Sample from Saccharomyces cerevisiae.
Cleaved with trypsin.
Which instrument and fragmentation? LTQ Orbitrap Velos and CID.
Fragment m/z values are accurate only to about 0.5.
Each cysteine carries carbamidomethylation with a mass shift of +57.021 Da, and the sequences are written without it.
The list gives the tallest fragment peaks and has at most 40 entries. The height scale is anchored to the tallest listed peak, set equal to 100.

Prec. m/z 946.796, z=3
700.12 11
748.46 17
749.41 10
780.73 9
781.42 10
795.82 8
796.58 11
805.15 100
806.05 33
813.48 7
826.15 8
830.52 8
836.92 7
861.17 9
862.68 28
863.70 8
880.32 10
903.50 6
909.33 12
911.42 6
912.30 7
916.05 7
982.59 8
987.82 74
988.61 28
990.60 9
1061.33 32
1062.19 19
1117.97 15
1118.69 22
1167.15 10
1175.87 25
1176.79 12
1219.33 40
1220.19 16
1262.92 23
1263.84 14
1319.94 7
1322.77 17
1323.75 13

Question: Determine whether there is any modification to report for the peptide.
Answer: Negative.

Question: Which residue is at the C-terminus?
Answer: Lysine [K].

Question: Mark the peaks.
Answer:
* 700.12 = y12++
* 748.46 = y6
* 749.41 = y6 13C
* 805.15 = y14++
* 862.68 = y15++
* 880.32 = y23+++
* 909.33 = y24+++
* 916.05 = b17-H2O++
* 987.82 = y17++
* 990.60 = y8
* 1061.33 = y18++
* 1117.97 = y19++
* 1175.87 = y20++
* 1219.33 = y21++
* 1262.92 = y22++
* 1319.94 = y23++

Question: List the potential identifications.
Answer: LSNSSDNFSYDPLTGHINKPQFQTK, probability 99%

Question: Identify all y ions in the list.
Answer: y6, y8, y12, y14, y15, y17, y18, y19, y20, y21, y22, y23 and y24.

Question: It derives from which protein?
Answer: ER membrane protein complex subunit 1 (EMC1, P25574), residues 572 to 596.

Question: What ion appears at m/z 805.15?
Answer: The signal at m/z 805.15 corresponds to y14++, namely the last 14 residues (PLTGHINKPQFQTK), charge 2+.